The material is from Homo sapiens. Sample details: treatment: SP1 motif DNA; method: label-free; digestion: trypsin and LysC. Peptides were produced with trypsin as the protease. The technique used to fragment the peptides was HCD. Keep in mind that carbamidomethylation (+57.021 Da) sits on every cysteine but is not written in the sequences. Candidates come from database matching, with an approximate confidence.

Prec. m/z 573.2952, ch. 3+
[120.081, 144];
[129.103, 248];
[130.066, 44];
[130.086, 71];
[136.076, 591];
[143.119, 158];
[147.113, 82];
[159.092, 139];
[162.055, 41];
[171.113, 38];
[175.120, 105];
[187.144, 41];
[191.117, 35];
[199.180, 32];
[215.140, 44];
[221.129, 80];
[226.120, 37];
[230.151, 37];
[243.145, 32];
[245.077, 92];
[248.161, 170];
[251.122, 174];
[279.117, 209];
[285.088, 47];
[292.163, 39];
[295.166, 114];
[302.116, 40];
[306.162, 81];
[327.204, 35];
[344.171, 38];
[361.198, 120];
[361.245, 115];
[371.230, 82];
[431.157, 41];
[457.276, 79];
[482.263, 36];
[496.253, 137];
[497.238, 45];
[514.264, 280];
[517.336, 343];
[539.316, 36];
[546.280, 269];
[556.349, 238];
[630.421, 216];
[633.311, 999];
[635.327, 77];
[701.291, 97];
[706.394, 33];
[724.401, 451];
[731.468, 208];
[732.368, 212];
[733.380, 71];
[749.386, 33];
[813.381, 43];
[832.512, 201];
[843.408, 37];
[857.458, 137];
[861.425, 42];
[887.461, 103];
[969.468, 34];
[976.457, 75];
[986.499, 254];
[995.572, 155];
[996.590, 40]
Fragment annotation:
175.120 y1 +R
361.198 y2 +W
546.280 y4 +GQ
633.311 y5 +S
861.425 y7 +EV
976.457 y8 +D
230.151 b2 +KT
457.276 b4 +NL
556.349 b5 +V
857.458 b7 +WD
986.499 b8 +E
344.171 y2-NH3
843.408 y7-H2O
539.316 b5-NH3
969.468 b8-NH3
327.204 internal-NLV
431.157 internal-WDE
159.092 imm. W
Hits: {"KTNLVWDEVSGQWR": "near certain, 99%"}
PTMs: none
Formula: C77H116N22O23
Matched intensity: 32%
Protein match: Ribosome biogenesis regulatory protein homolog (RRS1, Q15050)
Position in protein: 128-141
Precursor neutral mass: 1716.864 Da
Order not fixed by the main ion series: K1-T2, N3-L4, G11-Q12
Further peaks fit a co-eluting peptide: KNPSSPLYTTLGVITK, 3+, precursor 573.66. Ions: y1 147.113, b2 243.145, y2 248.161, y3 361.245, b5 514.264, y5 517.336, y6 630.421, b7 724.401, y7 731.468, y8 832.512, b8 887.461